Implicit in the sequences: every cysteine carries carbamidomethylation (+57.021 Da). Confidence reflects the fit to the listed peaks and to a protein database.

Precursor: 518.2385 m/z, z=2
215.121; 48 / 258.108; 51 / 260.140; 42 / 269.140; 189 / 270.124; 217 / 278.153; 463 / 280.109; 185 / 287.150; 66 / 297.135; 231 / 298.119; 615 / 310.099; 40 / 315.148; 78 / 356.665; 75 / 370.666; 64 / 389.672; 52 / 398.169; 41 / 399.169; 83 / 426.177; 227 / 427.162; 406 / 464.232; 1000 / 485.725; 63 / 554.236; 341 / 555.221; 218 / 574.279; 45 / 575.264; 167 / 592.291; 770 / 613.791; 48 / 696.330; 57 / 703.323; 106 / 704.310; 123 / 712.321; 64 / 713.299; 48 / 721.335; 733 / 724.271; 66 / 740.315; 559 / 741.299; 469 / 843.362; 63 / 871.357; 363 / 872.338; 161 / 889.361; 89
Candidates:
1) QWEQWMK (confidence 99%)
Modified residues: none | Molecular formula: C48H66N12O12S | Theoretical neutral mass: 1034.4644 Da | Matched intensity: 83% | Backbone bonds with an ion: 5 of 6 | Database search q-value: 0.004 | Protein: Sporozoite and liver stage tryptophan-rich protein, putative (PF3D7_0830500, Q8IBD1) | Protein positions: 246-252 | Taxon: Plasmodium falciparum | Observed mass: 1034.462 Da | Order taken from the database: Q1-W2
Assigned peaks:
ion	m/z
y3	464.232
y4	592.291
y5	721.335
b2-NH3	298.119
b5-H2O	740.315
b5-NH3	741.299
y2	278.153
b3-NH3	427.162
b6-H2O	871.357
b4-H2O	554.236
b2-H2O	297.135
b3-H2O	426.177
b4-NH3	555.221
y4-NH3	575.264
b6-NH3	872.338
y5-NH3	704.310
y5-H2O	703.323
b6	889.361
b2	315.148
a2	287.150
int(EQ)	258.108
y4-H2O	574.279

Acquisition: The biological source of the sample is Plasmodium falciparum 3D7. The digesting enzyme was trypsin. Which instrument and fragmentation? Orbitrap Fusion Lumos and CID.